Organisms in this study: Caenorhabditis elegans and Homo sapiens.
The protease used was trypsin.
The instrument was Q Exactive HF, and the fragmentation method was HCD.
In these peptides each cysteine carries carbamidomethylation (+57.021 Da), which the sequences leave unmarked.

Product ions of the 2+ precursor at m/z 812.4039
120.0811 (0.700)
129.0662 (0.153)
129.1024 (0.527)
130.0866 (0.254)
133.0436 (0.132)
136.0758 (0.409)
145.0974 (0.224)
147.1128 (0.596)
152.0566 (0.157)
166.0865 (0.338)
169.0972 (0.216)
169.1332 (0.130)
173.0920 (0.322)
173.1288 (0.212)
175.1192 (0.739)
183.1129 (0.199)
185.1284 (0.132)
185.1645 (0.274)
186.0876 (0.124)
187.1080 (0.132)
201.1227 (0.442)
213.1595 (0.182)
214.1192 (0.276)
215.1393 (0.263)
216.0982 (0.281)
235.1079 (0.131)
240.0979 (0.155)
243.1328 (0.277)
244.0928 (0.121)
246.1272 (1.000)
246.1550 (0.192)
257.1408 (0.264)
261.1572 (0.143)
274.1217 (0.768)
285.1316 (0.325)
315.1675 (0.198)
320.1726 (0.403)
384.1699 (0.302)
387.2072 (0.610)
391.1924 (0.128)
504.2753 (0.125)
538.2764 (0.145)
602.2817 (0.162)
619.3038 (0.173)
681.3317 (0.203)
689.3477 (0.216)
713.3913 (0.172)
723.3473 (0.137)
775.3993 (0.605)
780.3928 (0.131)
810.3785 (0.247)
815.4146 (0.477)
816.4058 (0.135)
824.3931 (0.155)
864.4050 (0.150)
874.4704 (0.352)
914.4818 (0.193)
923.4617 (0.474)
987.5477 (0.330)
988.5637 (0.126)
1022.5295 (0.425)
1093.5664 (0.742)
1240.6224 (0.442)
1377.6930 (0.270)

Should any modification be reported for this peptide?
Yes. On the peptide: oxidation on M2.

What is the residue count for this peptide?
14 amino acid residues.

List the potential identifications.
VM[Oxidation]HFAVIESSNFAR, probability 0.99

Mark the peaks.
120.0811 = F immonium; 175.1192 = y1; 183.1129 = b2-CH4SO; 246.1550 = y2; 320.1726 = b3-CH4SO; 384.1699 = b3; 538.2764 = y10-H2O(2+); 602.2817 = b5; 681.3317 = y6; 689.3477 = y12(2+); 810.3785 = y7; 923.4617 = y8; 1022.5295 = y9; 1093.5664 = y10; 1240.6224 = y11; 1377.6930 = y12

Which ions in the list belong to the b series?
b3 and b5.

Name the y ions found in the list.
y1, y2, y6, y7, y8, y9, y10, y11 and y12.

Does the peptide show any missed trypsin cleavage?
None were missed.